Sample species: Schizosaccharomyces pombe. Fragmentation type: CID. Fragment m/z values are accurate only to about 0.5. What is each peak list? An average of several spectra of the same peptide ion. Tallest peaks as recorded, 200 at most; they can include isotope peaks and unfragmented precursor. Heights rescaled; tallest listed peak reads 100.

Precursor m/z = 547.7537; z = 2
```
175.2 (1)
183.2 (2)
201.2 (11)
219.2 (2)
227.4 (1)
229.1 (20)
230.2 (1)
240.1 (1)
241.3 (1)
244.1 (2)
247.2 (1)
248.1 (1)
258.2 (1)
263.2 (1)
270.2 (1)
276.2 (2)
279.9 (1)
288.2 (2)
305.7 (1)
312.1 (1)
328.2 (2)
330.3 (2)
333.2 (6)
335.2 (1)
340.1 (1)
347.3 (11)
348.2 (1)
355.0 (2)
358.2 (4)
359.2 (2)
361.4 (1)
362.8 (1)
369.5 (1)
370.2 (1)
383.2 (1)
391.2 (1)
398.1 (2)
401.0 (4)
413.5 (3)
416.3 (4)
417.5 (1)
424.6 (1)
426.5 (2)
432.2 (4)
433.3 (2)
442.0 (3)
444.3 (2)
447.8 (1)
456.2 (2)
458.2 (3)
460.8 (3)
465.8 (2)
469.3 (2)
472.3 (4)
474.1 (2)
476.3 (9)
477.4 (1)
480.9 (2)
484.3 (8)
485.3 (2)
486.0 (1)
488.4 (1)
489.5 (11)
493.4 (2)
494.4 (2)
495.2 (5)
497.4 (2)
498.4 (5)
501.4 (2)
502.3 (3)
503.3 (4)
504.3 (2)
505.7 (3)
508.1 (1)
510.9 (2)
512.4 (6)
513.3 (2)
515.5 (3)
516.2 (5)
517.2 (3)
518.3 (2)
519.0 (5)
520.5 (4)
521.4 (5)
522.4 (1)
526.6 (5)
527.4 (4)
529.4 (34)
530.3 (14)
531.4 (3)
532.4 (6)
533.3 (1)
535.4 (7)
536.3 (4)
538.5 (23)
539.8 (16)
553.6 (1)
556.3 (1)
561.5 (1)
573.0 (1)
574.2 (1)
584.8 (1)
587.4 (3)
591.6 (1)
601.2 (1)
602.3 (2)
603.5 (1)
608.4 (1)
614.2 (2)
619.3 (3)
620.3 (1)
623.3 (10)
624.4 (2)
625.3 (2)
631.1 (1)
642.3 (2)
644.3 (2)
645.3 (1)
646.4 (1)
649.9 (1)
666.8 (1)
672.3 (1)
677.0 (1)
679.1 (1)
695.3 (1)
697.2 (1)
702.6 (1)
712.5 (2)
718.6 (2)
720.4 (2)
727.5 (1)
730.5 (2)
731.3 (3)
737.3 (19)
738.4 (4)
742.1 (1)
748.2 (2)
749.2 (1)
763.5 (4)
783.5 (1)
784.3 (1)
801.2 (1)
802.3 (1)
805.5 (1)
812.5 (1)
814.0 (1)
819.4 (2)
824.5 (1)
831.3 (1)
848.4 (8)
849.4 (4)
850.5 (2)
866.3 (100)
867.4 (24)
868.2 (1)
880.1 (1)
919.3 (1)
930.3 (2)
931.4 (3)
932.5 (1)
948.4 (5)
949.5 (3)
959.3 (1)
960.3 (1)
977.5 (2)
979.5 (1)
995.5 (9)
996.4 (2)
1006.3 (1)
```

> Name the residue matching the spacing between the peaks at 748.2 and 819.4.
The spacing comes out at 71.2. That corresponds to alanine (A), residue mass 71.0.

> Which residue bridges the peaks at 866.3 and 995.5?
Peak-to-peak difference 129.2; matches glutamate (E), residue mass 129.0.

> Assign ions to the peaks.
y2	276.2
y3	347.3
y4	476.3
y5	623.3
y6	737.3
y7	866.3
y8	995.5
b2	229.1
b3	358.2
b4	472.3
b5	619.3
b6	748.2
b7	819.4
b8	948.4
y4-H2O	458.2
y7-H2O	848.4
y8-H2O++	489.5
b6-NH3	731.3
b8-H2O	930.3
b8-NH3	931.4
a2	201.2
prec-H2O++	538.5
y4 iso1	477.4
b5 iso1	620.3
y5 iso1	624.4
y6 iso1	738.4
b6 iso1	749.2
y7 iso1	867.4
b8-NH3 iso1	932.5
b8 iso1	949.5
y8 iso1	996.4

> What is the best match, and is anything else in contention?
VEENFEAEK
Confidence in the match: very strong

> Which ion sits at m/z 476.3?
At m/z 476.3: y4, corresponding to the last 4 residues (EAEK), charge 1+.

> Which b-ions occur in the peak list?
b2, b3, b4, b5, b6, b7 and b8.

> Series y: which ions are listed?
y2, y3, y4, y5, y6, y7 and y8.